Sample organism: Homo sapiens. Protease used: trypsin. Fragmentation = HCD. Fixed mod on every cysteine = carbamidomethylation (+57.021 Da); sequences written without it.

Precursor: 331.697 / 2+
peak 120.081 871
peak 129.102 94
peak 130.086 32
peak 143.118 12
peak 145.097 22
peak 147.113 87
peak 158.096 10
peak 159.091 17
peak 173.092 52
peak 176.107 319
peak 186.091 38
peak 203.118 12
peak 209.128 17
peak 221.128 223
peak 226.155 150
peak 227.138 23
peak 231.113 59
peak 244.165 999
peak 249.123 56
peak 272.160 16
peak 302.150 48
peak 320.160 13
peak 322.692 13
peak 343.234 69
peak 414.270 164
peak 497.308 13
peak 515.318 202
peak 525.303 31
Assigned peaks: 147.113 (y1), 244.165 (y2), 343.234 (y3), 414.270 (y4), 515.318 (y5), 249.123 (b2), 320.160 (b3), 129.102 (y1-H2O), 130.086 (y1-NH3), 226.155 (y2-H2O), 227.138 (y2-NH3), 497.308 (y5-H2O), 231.113 (b2-H2O), 302.150 (b3-H2O), 221.128 (a2), 322.692 (parent-H2O 2+), 145.097 (internal TA-CO), 173.092 (internal TA), 272.160 (internal TAV), 120.081 (immonium F)
Likeliest peptide: FTAVPK
Certainty: very strong
PTMs: none
Elemental formula: C32H51N7O8
Residues whose order the peaks leave open: none